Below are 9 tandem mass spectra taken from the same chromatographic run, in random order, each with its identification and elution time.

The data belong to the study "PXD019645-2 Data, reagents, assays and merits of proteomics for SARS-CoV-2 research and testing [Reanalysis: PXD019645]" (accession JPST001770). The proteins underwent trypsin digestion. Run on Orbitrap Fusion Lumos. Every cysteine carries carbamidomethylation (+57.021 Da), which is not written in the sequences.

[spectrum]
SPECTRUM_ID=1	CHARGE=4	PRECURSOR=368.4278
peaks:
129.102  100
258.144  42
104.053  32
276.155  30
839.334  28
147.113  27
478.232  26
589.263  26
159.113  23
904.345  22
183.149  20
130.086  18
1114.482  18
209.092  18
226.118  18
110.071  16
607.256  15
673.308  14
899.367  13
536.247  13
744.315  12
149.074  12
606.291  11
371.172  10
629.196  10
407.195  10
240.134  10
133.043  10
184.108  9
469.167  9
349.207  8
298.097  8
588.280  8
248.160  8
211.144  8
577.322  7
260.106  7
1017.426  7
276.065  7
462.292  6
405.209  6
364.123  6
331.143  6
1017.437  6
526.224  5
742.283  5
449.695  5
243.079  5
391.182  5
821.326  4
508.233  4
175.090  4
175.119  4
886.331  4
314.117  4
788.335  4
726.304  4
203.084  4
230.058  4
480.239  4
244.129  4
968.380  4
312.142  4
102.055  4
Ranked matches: {"IDKPLCHSEDEK": "secure, 99%"}
Peak assignments: 129.102 = y1-H2O; 258.144 = y2-H2O; 276.155 = y2; 147.113 = y1; 589.263 = b10-H2O^2; 904.345 = y7; 130.086 = y1-NH3; 1114.482 = y9; 110.071 = Imm-H; 607.256 = y5; 744.315 = y6; 371.172 = internal PLC; 133.043 = Imm-C(cam); 469.167 = internal HSED; 1017.426 = y8; 391.182 = y3; 508.233 = internal PLCH; 886.331 = y7-H2O; 726.304 = y6-H2O; 102.055 = Imm-E
Elution time: 3.6 minutes

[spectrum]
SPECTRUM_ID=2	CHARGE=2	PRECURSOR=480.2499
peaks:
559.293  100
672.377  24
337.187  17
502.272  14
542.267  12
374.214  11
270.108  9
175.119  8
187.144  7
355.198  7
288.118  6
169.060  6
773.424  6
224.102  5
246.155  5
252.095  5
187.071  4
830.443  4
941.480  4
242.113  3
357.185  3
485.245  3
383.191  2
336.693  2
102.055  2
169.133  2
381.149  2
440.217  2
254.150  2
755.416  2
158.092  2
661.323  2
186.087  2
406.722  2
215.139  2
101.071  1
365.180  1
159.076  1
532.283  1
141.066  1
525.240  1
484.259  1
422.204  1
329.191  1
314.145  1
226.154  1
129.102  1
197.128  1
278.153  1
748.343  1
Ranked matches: {"EGTLGQQAR": "secure, 99%"}
Peak assignments: 559.293 = y5; 672.377 = y6; 502.272 = y4; 542.267 = y5-NH3; 374.214 = y3; 270.108 = b3-H2O; 175.119 = y1; 187.144 = internal TL-CO; 288.118 = b3; 169.060 = b2-H2O; 773.424 = y7; 246.155 = y2; 187.071 = b2; 830.443 = y8; 357.185 = y3-NH3; 485.245 = y4-NH3; 383.191 = b4-H2O; 336.693 = y6^2; 102.055 = a1; 440.217 = b5-H2O; 755.416 = y7-H2O; 158.092 = y1-NH3; 186.087 = internal GQ; 406.722 = y8-H2O^2; 215.139 = internal TL; 101.071 = Imm-Q; 159.076 = a2; 484.259 = y4-H2O; 314.145 = internal GQQ; 197.128 = internal TL-H2O
Elution time: 3.7 minutes

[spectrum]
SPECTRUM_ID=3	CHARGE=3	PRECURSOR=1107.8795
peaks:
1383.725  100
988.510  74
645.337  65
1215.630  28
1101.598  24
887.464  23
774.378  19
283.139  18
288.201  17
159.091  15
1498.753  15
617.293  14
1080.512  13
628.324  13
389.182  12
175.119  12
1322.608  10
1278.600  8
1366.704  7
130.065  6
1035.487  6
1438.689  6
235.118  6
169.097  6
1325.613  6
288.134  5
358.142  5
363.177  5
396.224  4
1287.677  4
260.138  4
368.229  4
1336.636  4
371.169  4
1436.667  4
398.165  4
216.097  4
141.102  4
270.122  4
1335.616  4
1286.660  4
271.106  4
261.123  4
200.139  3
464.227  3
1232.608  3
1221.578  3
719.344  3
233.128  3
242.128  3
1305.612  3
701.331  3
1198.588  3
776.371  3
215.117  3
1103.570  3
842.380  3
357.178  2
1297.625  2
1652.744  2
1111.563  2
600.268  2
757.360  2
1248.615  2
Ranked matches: {"WTTNTGPTPHQTPYQLDPANITLEPMEIR": "secure, 99%"}
Peak assignments: 1383.725 = y12; 988.510 = y8; 645.337 = y5; 1215.630 = y10; 1101.598 = y9; 887.464 = y7; 774.378 = y6; 283.139 = internal PAN; 288.201 = y2; 159.091 = Imm-W; 1498.753 = y13; 617.293 = internal PYQLD; 389.182 = b3; 175.119 = y1; 1322.608 = b12; 1366.704 = y12-NH3; 235.118 = internal PH; 169.097 = internal PA; 288.134 = b2; 358.142 = internal EPM; 363.177 = internal PHQ; 396.224 = internal PANI; 260.138 = a2; 371.169 = b3-H2O; 398.165 = internal DPAN; 216.097 = internal TN; 141.102 = internal PA-CO; 270.122 = b2-H2O; 261.123 = internal PY; 464.227 = internal TPHQ; 233.128 = internal PY-CO; 701.331 = b13-H2O^2; 357.178 = internal QLD; 757.360 = y6-NH3
Elution time: 14.1 minutes

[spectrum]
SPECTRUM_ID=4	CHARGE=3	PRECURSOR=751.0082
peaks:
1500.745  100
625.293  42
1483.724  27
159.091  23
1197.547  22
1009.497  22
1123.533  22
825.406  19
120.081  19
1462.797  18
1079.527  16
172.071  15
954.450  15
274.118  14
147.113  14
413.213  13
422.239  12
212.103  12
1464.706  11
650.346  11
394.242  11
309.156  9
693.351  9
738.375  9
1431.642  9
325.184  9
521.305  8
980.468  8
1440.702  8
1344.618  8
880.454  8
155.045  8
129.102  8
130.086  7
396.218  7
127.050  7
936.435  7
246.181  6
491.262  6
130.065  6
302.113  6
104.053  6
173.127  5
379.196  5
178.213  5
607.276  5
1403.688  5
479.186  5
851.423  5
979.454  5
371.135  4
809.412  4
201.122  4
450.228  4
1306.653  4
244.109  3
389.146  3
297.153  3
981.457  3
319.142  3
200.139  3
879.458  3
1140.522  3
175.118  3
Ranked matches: {"GNFDWSLSFGWESLPDHEK": "secure, 99%"}
Peak assignments: 625.293 = y5; 159.091 = Imm-W; 1197.547 = y10; 825.406 = y7; 120.081 = Imm-F; 172.071 = b2; 954.450 = y8; 147.113 = y1; 413.213 = y3; 738.375 = y6; 1431.642 = y12; 1344.618 = y11; 155.045 = b2-NH3; 129.102 = y1-H2O; 130.086 = y1-NH3; 936.435 = y8-H2O; 302.113 = b3-NH3; 607.276 = y5-H2O; 479.186 = internal PDHE; 371.135 = internal DWS-H2O; 389.146 = internal DWS; 319.142 = b3; 1140.522 = y9
Elution time: 15.3 minutes

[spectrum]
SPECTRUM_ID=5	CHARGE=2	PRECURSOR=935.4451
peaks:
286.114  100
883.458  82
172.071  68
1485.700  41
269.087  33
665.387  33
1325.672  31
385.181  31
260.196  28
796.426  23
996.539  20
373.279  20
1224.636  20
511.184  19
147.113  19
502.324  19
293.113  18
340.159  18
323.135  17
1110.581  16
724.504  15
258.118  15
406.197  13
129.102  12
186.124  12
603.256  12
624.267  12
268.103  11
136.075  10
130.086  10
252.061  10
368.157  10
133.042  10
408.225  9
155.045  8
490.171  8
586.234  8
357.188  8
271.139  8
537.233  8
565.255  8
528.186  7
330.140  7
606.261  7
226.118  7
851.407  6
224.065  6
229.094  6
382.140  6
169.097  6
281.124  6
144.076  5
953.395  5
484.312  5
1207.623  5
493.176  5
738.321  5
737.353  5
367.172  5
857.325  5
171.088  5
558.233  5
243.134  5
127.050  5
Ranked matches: {"NGNVCTNNISMYELLK": "secure, 99%"}
Peak assignments: 286.114 = b3; 883.458 = y7; 172.071 = b2; 1485.700 = y12; 269.087 = b3-NH3; 665.387 = y5; 1325.672 = y11; 385.181 = b4; 260.196 = y2; 796.426 = y6; 996.539 = y8; 373.279 = y3; 1224.636 = y10; 511.184 = internal SMYE; 147.113 = y1; 502.324 = y4; 293.113 = internal YE; 1110.581 = y9; 258.118 = a3; 406.197 = internal YEL; 129.102 = y1-H2O; 268.103 = b3-H2O; 136.075 = Imm-Y; 130.086 = y1-NH3; 368.157 = b4-NH3; 133.042 = Imm-C(cam); 155.045 = b2-NH3; 490.171 = internal CTNN; 357.188 = a4; 271.139 = internal GNV; 537.233 = internal MYEL; 528.186 = b5-NH3; 330.140 = internal TNN; 229.094 = internal NN; 382.140 = internal SMY; 144.076 = a2; 484.312 = y4-H2O; 367.172 = b4-H2O; 857.325 = b8-NH3; 243.134 = internal EL
Elution time: 12.9 minutes

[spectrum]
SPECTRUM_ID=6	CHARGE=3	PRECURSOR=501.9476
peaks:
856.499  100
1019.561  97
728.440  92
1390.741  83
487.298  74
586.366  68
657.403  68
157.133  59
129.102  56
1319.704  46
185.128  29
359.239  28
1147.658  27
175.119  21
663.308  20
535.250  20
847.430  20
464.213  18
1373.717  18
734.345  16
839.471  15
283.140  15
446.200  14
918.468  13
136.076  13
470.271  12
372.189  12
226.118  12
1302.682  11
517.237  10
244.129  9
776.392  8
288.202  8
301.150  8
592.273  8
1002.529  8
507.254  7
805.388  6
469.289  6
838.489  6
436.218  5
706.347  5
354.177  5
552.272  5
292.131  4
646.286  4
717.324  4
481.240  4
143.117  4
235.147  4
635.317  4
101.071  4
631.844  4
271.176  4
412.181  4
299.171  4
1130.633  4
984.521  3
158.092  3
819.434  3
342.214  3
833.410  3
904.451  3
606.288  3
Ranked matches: {"LAGDKYQAAVQALR": "secure, 99%"}
Peak assignments: 856.499 = y8; 1019.561 = y9; 728.440 = y7; 1390.741 = y13; 487.298 = y4; 586.366 = y5; 657.403 = y6; 157.133 = a2; 1319.704 = y12; 185.128 = b2; 359.239 = y3; 1147.658 = y10; 175.119 = y1; 535.250 = internal DKYQ; 847.430 = b8; 464.213 = internal GDKY; 1373.717 = y13-NH3; 839.471 = y8-NH3; 918.468 = b9; 136.076 = Imm-Y; 470.271 = y4-NH3; 372.189 = internal AGDK; 1302.682 = y12-NH3; 244.129 = internal DK; 776.392 = b7; 288.202 = y2; 301.150 = internal GDK; 1002.529 = y9-NH3; 469.289 = y4-H2O; 292.131 = internal YQ; 101.071 = Imm-Q; 631.844 = y11^2; 271.176 = y2-NH3; 299.171 = internal AVQ; 1130.633 = y10-NH3; 158.092 = y1-NH3; 819.434 = a8; 342.214 = y3-NH3
Elution time: 8.4 minutes

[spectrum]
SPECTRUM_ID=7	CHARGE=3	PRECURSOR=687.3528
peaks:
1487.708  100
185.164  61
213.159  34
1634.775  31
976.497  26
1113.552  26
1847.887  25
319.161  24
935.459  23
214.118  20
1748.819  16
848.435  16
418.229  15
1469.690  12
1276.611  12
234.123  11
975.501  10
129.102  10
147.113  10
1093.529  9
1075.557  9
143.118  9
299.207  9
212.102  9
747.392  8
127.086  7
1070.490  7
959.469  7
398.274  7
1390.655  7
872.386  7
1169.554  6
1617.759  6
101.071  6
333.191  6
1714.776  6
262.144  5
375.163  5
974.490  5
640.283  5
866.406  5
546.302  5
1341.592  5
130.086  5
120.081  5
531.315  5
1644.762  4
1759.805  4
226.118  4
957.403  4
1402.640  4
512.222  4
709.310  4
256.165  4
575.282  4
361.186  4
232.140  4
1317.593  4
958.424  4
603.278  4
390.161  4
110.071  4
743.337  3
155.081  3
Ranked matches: {"LVVNFPNYHQTSEIVGDK": "secure, 99%"}
Peak assignments: 1487.708 = y13; 185.164 = a2; 213.159 = b2; 1634.775 = y14; 976.497 = y9; 1113.552 = y10; 1847.887 = y16; 319.161 = y3; 214.118 = internal VN; 1748.819 = y15; 848.435 = y8; 418.229 = y4; 1469.690 = y13-H2O; 1276.611 = y11; 129.102 = y1-H2O; 147.113 = y1; 212.102 = internal PN; 747.392 = y7; 959.469 = y9-NH3; 1390.655 = y12; 1617.759 = y14-NH3; 101.071 = Imm-Q; 375.163 = internal PNY; 640.283 = internal PNYHQ; 866.406 = y15-NH3^2; 130.086 = y1-NH3; 120.081 = Imm-F; 531.315 = y5; 512.222 = internal PNYH; 361.186 = internal VNF; 110.071 = Imm-H
Elution time: 11.2 minutes

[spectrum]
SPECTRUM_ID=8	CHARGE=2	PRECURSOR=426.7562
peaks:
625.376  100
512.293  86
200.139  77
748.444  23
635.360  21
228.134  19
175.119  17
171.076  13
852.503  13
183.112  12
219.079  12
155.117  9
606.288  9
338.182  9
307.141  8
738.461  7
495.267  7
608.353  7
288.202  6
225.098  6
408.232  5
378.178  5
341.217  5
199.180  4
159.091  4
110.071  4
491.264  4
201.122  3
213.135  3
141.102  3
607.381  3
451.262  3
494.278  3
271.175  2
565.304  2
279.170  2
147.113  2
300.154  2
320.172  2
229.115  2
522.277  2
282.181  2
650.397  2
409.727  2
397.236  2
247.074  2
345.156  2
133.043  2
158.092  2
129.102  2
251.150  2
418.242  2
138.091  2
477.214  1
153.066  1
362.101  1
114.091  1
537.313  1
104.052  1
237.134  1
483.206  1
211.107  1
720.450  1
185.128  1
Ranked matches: {"NLISHLR": "secure, 99%"}
Peak assignments: 625.376 = y5; 512.293 = y4; 200.139 = a2; 228.134 = b2; 175.119 = y1; 852.503 = prec; 183.112 = internal IS-H2O; 338.182 = internal ISH; 738.461 = y6; 495.267 = y4-NH3; 608.353 = y5-NH3; 288.202 = y2; 225.098 = internal SH; 408.232 = y3-NH3; 341.217 = b3; 110.071 = Imm-H; 201.122 = internal IS; 451.262 = internal LISH; 494.278 = y4-H2O; 271.175 = y2-NH3; 565.304 = b5; 320.172 = internal ISH-H2O; 158.092 = y1-NH3; 251.150 = internal HL; 418.242 = prec-NH3^2; 537.313 = a5; 211.107 = b2-NH3; 720.450 = y6-H2O
Elution time: 6.2 minutes

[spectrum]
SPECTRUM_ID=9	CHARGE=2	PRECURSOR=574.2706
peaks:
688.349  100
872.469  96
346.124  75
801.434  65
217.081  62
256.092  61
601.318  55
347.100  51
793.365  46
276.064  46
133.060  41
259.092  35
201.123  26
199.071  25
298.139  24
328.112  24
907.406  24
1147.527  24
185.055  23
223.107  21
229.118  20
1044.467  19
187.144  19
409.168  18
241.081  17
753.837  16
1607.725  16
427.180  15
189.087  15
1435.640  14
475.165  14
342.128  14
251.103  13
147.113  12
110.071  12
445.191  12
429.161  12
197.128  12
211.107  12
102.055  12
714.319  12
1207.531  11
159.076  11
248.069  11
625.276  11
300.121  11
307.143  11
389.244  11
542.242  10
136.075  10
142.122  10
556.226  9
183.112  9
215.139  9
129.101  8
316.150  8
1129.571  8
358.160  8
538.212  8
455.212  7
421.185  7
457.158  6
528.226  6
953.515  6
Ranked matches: {"DCALSPDELK": "secure, 99%"}
Peak assignments: 688.349 = y6; 872.469 = y8; 801.434 = y7; 601.318 = y5; 347.100 = b3; 276.064 = b2; 1147.527 = prec; 342.128 = internal PDE; 147.113 = y1; 429.161 = internal SPDE; 102.055 = Imm-E; 248.069 = a2; 129.101 = y1-H2O; 358.160 = internal DEL; 455.212 = internal PDEL
Elution time: 9.0 minutes